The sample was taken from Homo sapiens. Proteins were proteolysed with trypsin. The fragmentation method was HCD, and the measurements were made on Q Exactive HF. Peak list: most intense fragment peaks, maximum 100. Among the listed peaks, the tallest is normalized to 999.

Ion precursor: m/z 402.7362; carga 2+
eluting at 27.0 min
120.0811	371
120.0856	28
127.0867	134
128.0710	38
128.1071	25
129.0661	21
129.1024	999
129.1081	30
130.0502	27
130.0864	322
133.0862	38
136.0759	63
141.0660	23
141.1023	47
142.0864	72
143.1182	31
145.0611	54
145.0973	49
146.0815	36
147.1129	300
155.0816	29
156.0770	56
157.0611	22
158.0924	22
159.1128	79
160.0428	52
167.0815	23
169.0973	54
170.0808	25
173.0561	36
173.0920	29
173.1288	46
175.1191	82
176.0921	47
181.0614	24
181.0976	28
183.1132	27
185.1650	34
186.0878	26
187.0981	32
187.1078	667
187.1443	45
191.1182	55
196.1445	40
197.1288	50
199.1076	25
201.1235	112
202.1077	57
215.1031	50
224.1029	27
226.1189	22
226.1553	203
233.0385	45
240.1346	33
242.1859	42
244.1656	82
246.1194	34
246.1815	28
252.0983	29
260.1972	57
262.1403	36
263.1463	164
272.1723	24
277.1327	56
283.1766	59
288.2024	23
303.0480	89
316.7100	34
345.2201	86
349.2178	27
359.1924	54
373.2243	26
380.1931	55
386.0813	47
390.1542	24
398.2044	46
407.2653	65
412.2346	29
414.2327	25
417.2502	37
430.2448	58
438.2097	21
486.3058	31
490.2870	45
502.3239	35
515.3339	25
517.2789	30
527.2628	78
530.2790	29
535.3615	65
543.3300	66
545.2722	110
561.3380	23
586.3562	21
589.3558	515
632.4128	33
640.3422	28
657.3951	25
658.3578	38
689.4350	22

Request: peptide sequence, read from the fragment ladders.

The uncharged mass of the precursor at m/z 402.7362 (2+) is 803.458 Da.

y ions in order from the C-terminus, measured from water plus a proton (19.018):
y1 147.1129: +128.0951 = K
y2 260.1972: +113.0843 = L/I
y3 407.2653: +147.0681 = F
y4 535.3615: +128.0962 = K
y5 632.4128: +97.0513 = P
y6 689.4350: +57.0222 = G
Step from the final y ion to the whole peptide (MH+): 115.03 = D

b ladder from the N-terminus, baseline proton = 1.007:
b2 173.0561: +172.0488 = a mass that would fit D + G
b4 398.2044: +225.1483 = a mass that would fit K + P
b5 545.2722: +147.0678 = F
b6 658.3578: +113.0856 = L/I
Step from the last b ion to MH+ less water: 128.10 = K

Record: peptide DGPKFLK, matched; mass 803.454 Da, calculated. The ladders do not distinguish L from I.

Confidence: confident, 99%
Fragment matches: {"Imm-F": 120.0811, "y1-H2O": 129.1024, "y1-NH3": 130.0864, "a2": 145.0611, "y1": 147.1129, "b2": 173.0561, "y2-H2O": 242.1859, "b3-H2O": 252.0983, "y2": 260.1972, "int. GPK": 283.1766, "y5^2+": 316.7100, "y6^2+": 345.2201, "int. PKF": 373.2243, "b4-H2O": 380.1931, "b4": 398.2044, "y3": 407.2653, "int. GPKF": 430.2448, "int. PKFL": 486.3058, "a5": 517.2789, "b5-H2O": 527.2628, "y4": 535.3615, "b5": 545.2722, "y5": 632.4128, "b6-H2O": 640.3422, "b6": 658.3578, "y6": 689.4350}